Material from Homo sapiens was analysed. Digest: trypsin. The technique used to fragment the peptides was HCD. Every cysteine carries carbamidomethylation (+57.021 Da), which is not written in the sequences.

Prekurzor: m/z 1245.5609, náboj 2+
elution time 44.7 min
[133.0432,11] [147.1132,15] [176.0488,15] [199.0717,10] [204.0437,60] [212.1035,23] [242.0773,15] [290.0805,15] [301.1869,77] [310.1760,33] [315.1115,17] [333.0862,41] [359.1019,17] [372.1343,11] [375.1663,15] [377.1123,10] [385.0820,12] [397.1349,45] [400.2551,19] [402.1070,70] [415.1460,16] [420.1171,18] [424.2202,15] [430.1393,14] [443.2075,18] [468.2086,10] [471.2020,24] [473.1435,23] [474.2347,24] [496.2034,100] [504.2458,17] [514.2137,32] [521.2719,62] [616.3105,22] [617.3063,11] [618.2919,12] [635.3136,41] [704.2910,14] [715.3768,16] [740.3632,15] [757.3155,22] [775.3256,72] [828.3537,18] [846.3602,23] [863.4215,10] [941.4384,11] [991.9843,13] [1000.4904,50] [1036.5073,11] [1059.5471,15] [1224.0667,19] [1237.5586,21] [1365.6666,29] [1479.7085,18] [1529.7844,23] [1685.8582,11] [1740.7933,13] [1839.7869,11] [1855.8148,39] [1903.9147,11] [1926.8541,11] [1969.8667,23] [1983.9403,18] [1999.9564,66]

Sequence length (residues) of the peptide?
The peptide is 21 residues long.

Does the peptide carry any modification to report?
The answer is yes: carbamylation on the N-terminus.

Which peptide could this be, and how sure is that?
(carb)-CESAPGCGVWQRPVIDNPNYK
Assignment confidence: 0.90

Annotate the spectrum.
imm C(cam) (133.0432) | y1 (147.1132) | a1 (176.0488) | b1 (204.0437) | internal NP (212.1035) | y2 (310.1760) | internal PGC (315.1115) | b2 (333.0862) | internal PGCG (372.1343) | internal PNY (375.1663) | b3-H2O (402.1070) | b3 (420.1171) | y3 (424.2202) | internal PGCGV (471.2020) | b4-H2O (473.1435) | y4-NH3 (504.2458) | y4 (521.2719) | y5-NH3 (618.2919) | y5 (635.3136) | y7 (863.4215) | y17-NH3(2+) (991.9843) | y17(2+) (1000.4904) | y9 (1059.5471) | y12 (1529.7844) | y14 (1685.8582) | b15 (1740.7933) | b16 (1855.8148) | b17 (1969.8667) | y17 (1999.9564)